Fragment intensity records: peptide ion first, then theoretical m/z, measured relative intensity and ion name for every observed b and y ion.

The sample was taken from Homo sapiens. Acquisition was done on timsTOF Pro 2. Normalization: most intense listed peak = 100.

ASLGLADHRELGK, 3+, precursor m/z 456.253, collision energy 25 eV
(370.214,39%) <y6^2>
(427.728,21%) <y7^2>
(442.266,12%) <b5>
(446.261,20%) <y4>
(463.246,27%) <y8^2>
(513.303,30%) <b6>
(519.788,48%) <y9^2>
(525.770,13%) <b10^2>
(548.299,100%) <y10^2>
(582.312,15%) <b11^2>
(602.362,21%) <y5>
(604.841,44%) <y11^2>
(628.330,7%) <b7>
(648.357,63%) <y12^2>
(739.421,33%) <y6>
(854.448,10%) <y7>
(925.485,11%) <y8>
(1095.591,12%) <y10>

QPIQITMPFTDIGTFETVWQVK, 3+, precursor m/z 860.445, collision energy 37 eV
(339.203,91%) <b3>
(560.319,59%) <y4>
(569.301,68%) <y9^2>
(580.345,25%) <b5>
(659.388,63%) <y5>
(681.393,27%) <b6>
(760.435,62%) <y6>
(812.433,54%) <b7>
(884.451,46%) <y15^2>
(889.478,61%) <y7>
(1036.546,47%) <y8>
(1056.555,45%) <b9>
(1137.594,34%) <y9>
(1157.602,11%) <b10>
(1177.609,46%) <y20^2>
(1194.615,37%) <y10>
(1272.629,13%) <b11>
(1307.699,24%) <y11>
(1385.713,100%) <b12>

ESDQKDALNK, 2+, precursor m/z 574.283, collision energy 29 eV
(261.156,43%) <y2>
(332.109,73%) <b3>
(445.277,76%) <y4>
(460.167,100%) <b4>
(560.304,23%) <y5>
(688.399,63%) <y6>
(703.289,38%) <b6>
(774.326,20%) <b7>
(816.457,62%) <y7>
(887.411,32%) <b8>
(931.484,56%) <y8>
(1018.516,59%) <y9>

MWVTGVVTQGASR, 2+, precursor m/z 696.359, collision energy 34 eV
(318.127,22%) <b2>
(333.188,15%) <y3>
(390.210,24%) <y4>
(417.195,36%) <b3>
(518.243,6%) <b4>
(518.268,24%) <y5>
(575.265,26%) <b5>
(619.316,53%) <y6>
(674.333,17%) <b6>
(718.384,51%) <y7>
(773.401,26%) <b7>
(817.453,28%) <y8>
(874.449,19%) <b8>
(874.474,41%) <y9>
(975.522,100%) <y10>
(1002.508,7%) <b9>
(1074.590,46%) <y11>
(1260.670,3%) <y12>

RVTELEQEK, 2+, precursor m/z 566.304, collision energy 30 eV
(276.155,50%) <y2>
(357.224,52%) <b3>
(404.214,58%) <y3>
(486.267,45%) <b4>
(533.257,32%) <y4>
(599.351,56%) <b5>
(728.394,100%) <b6>
(775.383,6%) <y6>
(856.452,39%) <b7>
(876.431,23%) <y7>
(985.495,32%) <b8>

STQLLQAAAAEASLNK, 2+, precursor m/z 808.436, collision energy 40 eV
(317.146,37%) <b3>
(430.230,100%) <b4>
(461.272,21%) <y4>
(532.309,37%) <y5>
(543.314,16%) <b5>
(661.352,39%) <y6>
(671.372,40%) <b6>
(732.389,49%) <y7>
(742.409,35%) <b7>
(803.426,46%) <y8>
(813.446,37%) <b8>
(874.463,80%) <y9>
(884.484,26%) <b9>
(945.500,47%) <y10>
(955.521,35%) <b10>
(1073.559,47%) <y11>
(1084.563,15%) <b11>
(1186.643,18%) <y12>
(1242.632,16%) <b13>
(1299.727,30%) <y13>

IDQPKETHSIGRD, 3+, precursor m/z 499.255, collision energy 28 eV
(229.118,24%) <b2>
(342.675,12%) <y6^2>
(347.167,14%) <y3>
(357.177,23%) <b3>
(393.199,30%) <y7^2>
(454.230,21%) <b4>
(457.720,21%) <y8^2>
(460.251,27%) <y4>
(475.241,29%) <b8^2>
(518.757,32%) <b9^2>
(521.767,17%) <y9^2>
(547.283,66%) <y5>
(570.294,100%) <y10^2>
(582.325,7%) <b5>
(634.323,33%) <y11^2>
(684.342,12%) <y6>
(691.837,62%) <y12^2>
(711.367,12%) <b6>
(785.390,22%) <y7>
(812.415,16%) <b7>
(914.433,16%) <y8>
(1036.506,12%) <b9>
(1042.528,13%) <y9>
(1139.580,15%) <y10>
(1149.590,18%) <b10>

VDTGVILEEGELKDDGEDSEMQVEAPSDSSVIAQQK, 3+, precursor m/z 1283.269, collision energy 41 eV
(474.267,94%) <y4>
(587.351,57%) <y5>
(698.408,53%) <b7>
(860.484,31%) <y8>
(956.494,36%) <b9>
(1013.515,48%) <b10>
(1065.982,72%) <b20^2>
(1159.595,12%) <y11>
(1175.521,92%) <y22^2>
(1195.531,72%) <b22^2>
(1230.632,94%) <y12>
(1245.065,100%) <b23^2>
(1309.587,58%) <b24^2>
(1345.105,41%) <b25^2>
(1359.675,45%) <y13>
(1446.656,28%) <y27^2>

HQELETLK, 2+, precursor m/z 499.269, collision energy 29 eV
(260.197,91%) <y2>
(266.125,50%) <b2>
(361.245,53%) <y3>
(395.167,100%) <b3>
(490.287,16%) <y4>
(508.251,94%) <b4>
(603.371,53%) <y5>
(637.294,31%) <b5>
(732.414,97%) <y6>
(738.342,48%) <b6>
(851.426,71%) <b7>
(860.472,60%) <y7>

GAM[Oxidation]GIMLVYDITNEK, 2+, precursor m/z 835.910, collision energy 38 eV
(446.207,66%) <b5>
(491.246,37%) <y4>
(577.247,75%) <b6>
(604.330,61%) <y5>
(690.331,66%) <b7>
(719.357,100%) <y6>
(789.400,59%) <b8>
(882.420,58%) <y7>
(952.463,28%) <b9>
(981.489,14%) <y8>
(1094.573,92%) <y9>
(1225.613,68%) <y10>
(1395.665,13%) <b13>
(1395.719,61%) <y12>

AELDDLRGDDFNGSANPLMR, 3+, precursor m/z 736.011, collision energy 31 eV
(306.159,47%) <y2>
(314.171,37%) <b3>
(419.243,46%) <y3>
(423.219,40%) <y8^2>
(429.198,25%) <b4>
(480.240,65%) <y9^2>
(516.296,69%) <y4>
(544.225,37%) <b5>
(553.774,62%) <y10^2>
(611.288,47%) <y11^2>
(624.281,92%) <b11^2>
(630.339,18%) <y5>
(668.801,64%) <y12^2>
(681.302,18%) <b12^2>
(701.376,100%) <y6>
(709.813,46%) <b13^2>
(753.329,59%) <b14^2>
(775.362,63%) <y14^2>
(788.408,36%) <y7>
(788.847,25%) <b15^2>
(813.410,54%) <b7>
(831.904,44%) <y15^2>
(845.430,85%) <y8>
(845.869,49%) <b16^2>
(870.432,34%) <b8>
(889.418,28%) <y16^2>
(946.931,58%) <y17^2>
(959.473,29%) <y9>
(985.458,17%) <b9>
(1003.473,85%) <y18^2>
(1100.485,59%) <b10>
(1221.568,44%) <y11>
(1247.554,34%) <b11>
(1361.597,8%) <b12>
(1549.718,24%) <y14>

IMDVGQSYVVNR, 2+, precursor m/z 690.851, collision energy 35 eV
(245.132,66%) <b2>
(289.162,59%) <y2>
(360.159,100%) <b3>
(388.230,58%) <y3>
(459.227,16%) <b4>
(487.299,46%) <y4>
(644.307,50%) <b6>
(650.362,42%) <y5>
(731.339,32%) <b7>
(737.394,66%) <y6>
(865.453,47%) <y7>
(922.474,65%) <y8>
(993.471,53%) <b9>
(1021.543,42%) <y9>
(1092.539,35%) <b10>
(1136.569,55%) <y10>
(1267.610,8%) <y11>

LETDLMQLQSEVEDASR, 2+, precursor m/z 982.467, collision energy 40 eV
(262.151,78%) <y2>
(333.188,20%) <y3>
(344.182,34%) <b3>
(448.215,50%) <y4>
(459.209,40%) <b4>
(572.293,55%) <b5>
(577.258,64%) <y5>
(676.326,43%) <y6>
(703.333,67%) <b6>
(805.369,32%) <y7>
(831.392,35%) <b7>
(892.401,91%) <y8>
(944.476,73%) <b8>
(1020.459,31%) <y9>
(1072.534,50%) <b9>
(1133.543,100%) <y10>
(1159.566,36%) <b10>
(1261.602,53%) <y11>
(1387.677,24%) <b12>
(1392.642,18%) <y12>